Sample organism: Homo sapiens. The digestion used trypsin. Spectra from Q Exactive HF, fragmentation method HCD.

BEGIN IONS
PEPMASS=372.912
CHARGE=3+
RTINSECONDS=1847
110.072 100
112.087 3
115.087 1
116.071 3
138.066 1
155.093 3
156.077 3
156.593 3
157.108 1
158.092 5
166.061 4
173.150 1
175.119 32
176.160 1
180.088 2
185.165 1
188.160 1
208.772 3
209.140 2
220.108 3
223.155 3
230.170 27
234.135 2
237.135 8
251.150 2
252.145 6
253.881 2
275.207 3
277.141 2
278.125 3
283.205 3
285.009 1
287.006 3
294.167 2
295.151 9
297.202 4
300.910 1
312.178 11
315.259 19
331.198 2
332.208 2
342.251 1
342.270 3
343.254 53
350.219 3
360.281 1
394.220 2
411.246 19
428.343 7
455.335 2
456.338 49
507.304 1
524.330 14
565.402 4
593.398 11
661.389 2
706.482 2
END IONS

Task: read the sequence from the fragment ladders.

Neutral precursor mass: 1115.714 Da, from m/z 372.912 at charge 3+.

y series, C-terminal end first, starting from the mass of water plus a proton (19.018):
y1 175.119: +156.101 = R
y2 312.178: +137.059 = H
y3 411.246: +99.068 = V
y4 524.330: +113.084 = L/I
y5 661.389: +137.059 = H
Difference between MH+ and the last y ion: 455.33 = a mass that would fit L/I + L/I, after taking off the terminal +229.16

Series: b; read from: N-terminus; start: a proton (1.007):
b1 343.254: +342.247 = L/I with the terminal +229.16
b2 456.338: +113.084 = L/I
b3 593.398: +137.060 = H
b4 706.482: +113.084 = L/I
MH+ minus water minus the last b ion: 392.23 = a gap, left open

The matched peptide is [TMT6plex]-IIHLVHR, calculated mass 1115.713 Da. These steps cannot tell L from I.

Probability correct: 0.99
Peak labels:
- 110.072: H immonium
- 112.087: R-NH3 immonium
- 156.593: y2²⁺
- 157.108: y1-H2O
- 158.092: y1-NH3
- 175.119: y1
- 209.140: int. VH-CO
- 223.155: int. IH-CO
- 230.170: cleaved tag
- 237.135: int. VH
- 251.150: int. IH
- 294.167: y2-H2O
- 295.151: y2-NH3
- 297.202: b3²⁺
- 312.178: y2
- 315.259: a1
- 331.198: y5²⁺
- 343.254: b1
- 350.219: int. HLV
- 394.220: y3-NH3
- 411.246: y3
- 428.343: a2
- 456.338: b2
- 507.304: y4-NH3
- 524.330: y4
- 565.402: a3
- 593.398: b3
- 661.389: y5
- 706.482: b4